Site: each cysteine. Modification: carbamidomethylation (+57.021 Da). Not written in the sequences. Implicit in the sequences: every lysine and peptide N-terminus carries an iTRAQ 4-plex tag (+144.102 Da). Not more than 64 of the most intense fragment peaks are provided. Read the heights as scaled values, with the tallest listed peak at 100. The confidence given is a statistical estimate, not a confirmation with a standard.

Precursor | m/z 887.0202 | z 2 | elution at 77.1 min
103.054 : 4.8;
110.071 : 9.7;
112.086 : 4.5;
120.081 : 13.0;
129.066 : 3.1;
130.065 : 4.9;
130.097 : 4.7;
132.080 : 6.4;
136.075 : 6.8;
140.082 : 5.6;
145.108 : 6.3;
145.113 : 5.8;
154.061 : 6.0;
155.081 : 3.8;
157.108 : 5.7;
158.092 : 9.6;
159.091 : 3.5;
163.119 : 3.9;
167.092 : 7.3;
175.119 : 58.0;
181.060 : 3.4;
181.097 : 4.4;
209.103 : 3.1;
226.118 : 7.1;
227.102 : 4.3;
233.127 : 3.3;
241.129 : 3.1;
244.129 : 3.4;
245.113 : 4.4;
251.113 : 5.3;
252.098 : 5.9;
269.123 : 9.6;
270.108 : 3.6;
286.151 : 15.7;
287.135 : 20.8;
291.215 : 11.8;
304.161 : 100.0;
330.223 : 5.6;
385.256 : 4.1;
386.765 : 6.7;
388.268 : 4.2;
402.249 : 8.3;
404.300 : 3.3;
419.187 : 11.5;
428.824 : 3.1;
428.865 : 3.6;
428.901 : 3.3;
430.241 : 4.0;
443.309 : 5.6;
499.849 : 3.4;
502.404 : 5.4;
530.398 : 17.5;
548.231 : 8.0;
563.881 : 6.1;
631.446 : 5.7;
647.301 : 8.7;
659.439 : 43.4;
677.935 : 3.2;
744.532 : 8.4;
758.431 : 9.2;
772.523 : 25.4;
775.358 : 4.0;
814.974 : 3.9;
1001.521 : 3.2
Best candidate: LKEILLQVEDER - high
Modified residues: only the fixed ones; Chemical formula: C73[13C]6H137N19[15N]2O24; Mass error: -1.6 ppm; Matched intensity: 64%; Bond coverage: 10 of 11; Protein match: Myosin-11 (MYH11, P35749); Residues: 1851-1862; Organism: Homo sapiens; Observed mass: 1772.026 Da
Peak labels: 175.119 [y1], 304.161 [y2], 419.187 [y3], 548.231 [y4], 647.301 [y5], 775.358 [y6], 1001.521 [y8], 758.431 [y11 2+], 530.398 [b2], 659.439 [b3], 772.523 [b4], 499.849 [b6 2+], 563.881 [b7 2+], 677.935 [b9 2+], 157.108 [y1-H2O], 158.092 [y1-NH3], 286.151 [y2-H2O], 287.135 [y2-NH3], 502.404 [a2], 631.446 [a3], 402.249 [internal KE], 112.086 [imm. R-NH3], 145.108 [tag ion]

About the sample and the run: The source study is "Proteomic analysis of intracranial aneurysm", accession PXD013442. Biological source: Homo sapiens. Sample details: material: brain vessel tissue; groups in itraq mix: control and three intracranial aneurysm subgroups (pooled). Digest: trypsin. Which instrument and fragmentation? LTQ Orbitrap and HCD.